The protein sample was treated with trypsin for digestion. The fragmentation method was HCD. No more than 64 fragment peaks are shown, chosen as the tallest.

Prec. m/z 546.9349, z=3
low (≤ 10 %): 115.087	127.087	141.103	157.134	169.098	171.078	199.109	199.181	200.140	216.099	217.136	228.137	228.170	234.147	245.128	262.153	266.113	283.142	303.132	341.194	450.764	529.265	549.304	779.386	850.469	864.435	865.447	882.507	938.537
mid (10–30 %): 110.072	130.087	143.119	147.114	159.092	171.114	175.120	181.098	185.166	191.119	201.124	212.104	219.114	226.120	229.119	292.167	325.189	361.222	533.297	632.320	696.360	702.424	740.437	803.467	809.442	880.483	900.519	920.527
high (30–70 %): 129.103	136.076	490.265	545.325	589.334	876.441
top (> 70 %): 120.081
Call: FASTNLEPFYQGHK
Est. probability: 0.90
Next best: n/a
PTMs: none; Elemental formula: C76H107N19O22; Error: -0.6 ppm; Share of listed intensity explained: 34%; Neutral mass: 1637.783 Da; Stretches of unproven order: F1-A2, S3-E7, Y10-Q11, G12-H13
Assigned peaks: 110.07 [immonium H]; 120.08 [immonium F]; 129.10 [y1-H2O]; 130.09 [y1-NH3]; 136.08 [immonium Y]; 147.11 [y1]; 191.12 [a2]; 219.11 [b2]; 303.13 [int(STN)]; 341.19 [y3]; 632.32 [y5]; 779.39 [y6]; 876.44 [y7]